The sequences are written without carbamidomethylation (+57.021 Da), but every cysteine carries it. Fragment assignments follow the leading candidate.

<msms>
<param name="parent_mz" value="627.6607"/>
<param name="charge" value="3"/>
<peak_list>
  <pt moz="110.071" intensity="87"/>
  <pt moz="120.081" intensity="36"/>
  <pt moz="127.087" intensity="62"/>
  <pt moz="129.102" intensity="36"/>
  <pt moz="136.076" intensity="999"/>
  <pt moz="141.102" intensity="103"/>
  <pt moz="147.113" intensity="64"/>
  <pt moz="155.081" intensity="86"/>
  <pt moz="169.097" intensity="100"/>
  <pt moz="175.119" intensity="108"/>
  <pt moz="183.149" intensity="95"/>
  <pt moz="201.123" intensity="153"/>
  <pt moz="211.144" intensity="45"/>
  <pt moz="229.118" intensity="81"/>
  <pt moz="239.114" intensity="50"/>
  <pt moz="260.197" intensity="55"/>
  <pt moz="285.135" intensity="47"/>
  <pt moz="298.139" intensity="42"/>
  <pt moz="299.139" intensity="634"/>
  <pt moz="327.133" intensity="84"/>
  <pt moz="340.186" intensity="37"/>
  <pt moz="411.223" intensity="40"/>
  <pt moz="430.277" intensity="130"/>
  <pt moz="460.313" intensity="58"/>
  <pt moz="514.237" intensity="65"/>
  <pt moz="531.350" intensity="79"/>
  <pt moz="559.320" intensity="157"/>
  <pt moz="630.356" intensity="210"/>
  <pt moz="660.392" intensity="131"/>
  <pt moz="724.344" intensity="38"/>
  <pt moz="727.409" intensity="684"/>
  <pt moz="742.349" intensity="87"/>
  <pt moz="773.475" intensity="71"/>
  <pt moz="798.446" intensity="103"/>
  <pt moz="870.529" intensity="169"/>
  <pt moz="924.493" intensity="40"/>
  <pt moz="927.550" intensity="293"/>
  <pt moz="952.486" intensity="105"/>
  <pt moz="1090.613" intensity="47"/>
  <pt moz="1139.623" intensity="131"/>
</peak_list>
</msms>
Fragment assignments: y1 (175.119); y4 (430.277); y5 (559.320); y6 (630.356); y7 (727.409); y8 (798.446); y11 (1139.623); b2 (229.118); b7 (742.349); b9 (952.486); b7-H2O (724.344); a2 (201.123); a9 (924.493); int PAE (298.139); imm(H) (110.071); imm(F) (120.081)
Sequence: VEGAFHTPLMAPAEAALR
Confidence: very high, 99%
Modified residues: none; Chemical formula: C84H133N23O24S; Error: -0.6 ppm; Intensity explained: 39%; Bonds covered: 9 of 17; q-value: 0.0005; Precursor neutral mass: 1879.960 Da; Order taken from the database: V1-E2, G3-T7, P8-L9, A15-L17

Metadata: Species in the dataset: Spodoptera frugiperda and Trichoplusia ni. Sample conditions: strain: Sf21; material: cells; extract: tryptic peptides, high pH reversed-phase prefractionated; method: MaxQuant Andromeda peak list, HCD FTMS. Peptides were generated by digestion with trypsin. Fragment m/z values are singly charged equivalents where a charge could be assigned, and as recorded otherwise.